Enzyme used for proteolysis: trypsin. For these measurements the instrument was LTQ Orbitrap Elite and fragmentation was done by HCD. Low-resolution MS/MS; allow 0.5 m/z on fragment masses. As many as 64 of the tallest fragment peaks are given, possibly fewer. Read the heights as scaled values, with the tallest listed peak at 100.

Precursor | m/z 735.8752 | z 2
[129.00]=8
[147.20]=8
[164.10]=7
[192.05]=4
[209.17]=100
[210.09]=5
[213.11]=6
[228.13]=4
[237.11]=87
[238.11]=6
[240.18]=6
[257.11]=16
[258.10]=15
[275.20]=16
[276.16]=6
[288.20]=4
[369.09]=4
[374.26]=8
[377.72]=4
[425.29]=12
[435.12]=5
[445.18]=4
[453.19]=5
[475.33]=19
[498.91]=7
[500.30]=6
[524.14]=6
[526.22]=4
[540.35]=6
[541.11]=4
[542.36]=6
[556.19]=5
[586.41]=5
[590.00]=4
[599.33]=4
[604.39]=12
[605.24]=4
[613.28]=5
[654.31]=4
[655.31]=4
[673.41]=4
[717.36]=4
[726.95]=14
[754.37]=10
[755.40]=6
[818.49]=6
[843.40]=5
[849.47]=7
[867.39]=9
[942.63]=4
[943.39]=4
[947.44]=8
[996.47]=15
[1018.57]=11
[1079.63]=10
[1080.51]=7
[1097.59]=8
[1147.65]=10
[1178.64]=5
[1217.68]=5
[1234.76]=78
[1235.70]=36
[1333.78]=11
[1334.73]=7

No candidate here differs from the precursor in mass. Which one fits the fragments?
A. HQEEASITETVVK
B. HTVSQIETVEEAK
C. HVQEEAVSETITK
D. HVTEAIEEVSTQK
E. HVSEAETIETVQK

Result: E, HVSEAETIETVQK. Totals of matched b and y ions: 5 for A, 4 for B, 5 for C, 5 for D and 21 for E.

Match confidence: 0.99
Fragment assignments:
m/z 147.20: y1
m/z 209.17: a2
m/z 237.11: b2
m/z 257.11: y2-H2O
m/z 275.20: y2
m/z 374.26: y3
m/z 425.29: a4
m/z 453.19: b4
m/z 475.33: y4
m/z 524.14: b5
m/z 586.41: y5-H2O
m/z 604.39: y5
m/z 605.24: y5 13C
m/z 717.36: y6
m/z 726.95: prec-H2O²⁺
m/z 754.37: b7
m/z 755.40: b7 13C
m/z 818.49: y7
m/z 849.47: b8-H2O
m/z 867.39: b8
m/z 947.44: y8
m/z 996.47: b9
m/z 1018.57: y9
m/z 1079.63: b10-H2O
m/z 1080.51: b10-H2O 13C
m/z 1097.59: b10
m/z 1147.65: y10
m/z 1178.64: b11-H2O
m/z 1217.68: y11-NH3
m/z 1234.76: y11
m/z 1235.70: y11 13C
m/z 1333.78: y12
m/z 1334.73: y12 13C